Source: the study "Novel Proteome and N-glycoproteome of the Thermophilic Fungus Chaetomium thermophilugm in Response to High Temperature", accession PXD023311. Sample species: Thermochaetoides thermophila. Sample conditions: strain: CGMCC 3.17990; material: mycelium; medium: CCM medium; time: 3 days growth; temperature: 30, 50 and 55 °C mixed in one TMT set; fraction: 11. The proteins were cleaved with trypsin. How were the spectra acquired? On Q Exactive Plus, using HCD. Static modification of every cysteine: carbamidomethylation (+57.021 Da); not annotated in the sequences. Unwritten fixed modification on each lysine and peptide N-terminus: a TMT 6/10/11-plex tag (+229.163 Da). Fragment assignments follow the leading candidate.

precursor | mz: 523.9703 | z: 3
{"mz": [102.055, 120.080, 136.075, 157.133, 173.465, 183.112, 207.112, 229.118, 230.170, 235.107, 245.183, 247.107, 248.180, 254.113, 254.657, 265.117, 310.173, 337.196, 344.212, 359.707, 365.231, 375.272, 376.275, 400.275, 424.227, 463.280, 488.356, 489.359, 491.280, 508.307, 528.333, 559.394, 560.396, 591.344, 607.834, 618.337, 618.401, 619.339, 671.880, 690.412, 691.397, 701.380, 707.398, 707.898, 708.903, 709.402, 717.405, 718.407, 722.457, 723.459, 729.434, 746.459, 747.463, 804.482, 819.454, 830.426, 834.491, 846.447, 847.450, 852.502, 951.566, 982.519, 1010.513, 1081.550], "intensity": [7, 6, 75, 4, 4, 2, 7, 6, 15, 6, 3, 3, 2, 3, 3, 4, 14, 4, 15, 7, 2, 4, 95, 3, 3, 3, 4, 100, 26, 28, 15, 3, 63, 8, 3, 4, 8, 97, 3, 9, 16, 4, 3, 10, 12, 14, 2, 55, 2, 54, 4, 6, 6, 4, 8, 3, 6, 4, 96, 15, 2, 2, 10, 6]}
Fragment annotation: 376.275 = y1; 489.359 = y2; 245.183 = y2^2; 560.396 = y3; 723.459 = y4; 852.502 = y5; 951.566 = y6; 344.212 = b1; 491.280 = b2; 619.339 = b3; 718.407 = b4; 847.450 = b5; 1010.513 = b6; 1081.550 = b7; 834.491 = y5-18; 701.380 = b4-17; 830.426 = b5-17; 591.344 = a3; 690.412 = a4; 819.454 = a5; 982.519 = a6; 207.112 = int(YA-28); 229.118 = int(VE); 235.107 = int(YA); 102.055 = immonium E; 120.080 = immonium F; 136.075 = immonium Y; 230.170 = cleaved tag
Rank 1: NFQVEYALK (prob. 0.99)
Calculated mass: 1568.8968 Da
Precursor mass error: -4.9 ppm
Protein: Proteasome subunit alpha type (CTHT_0059300, G0SD84)
Protein positions: 21-29
Order not fixed by the main ion series: none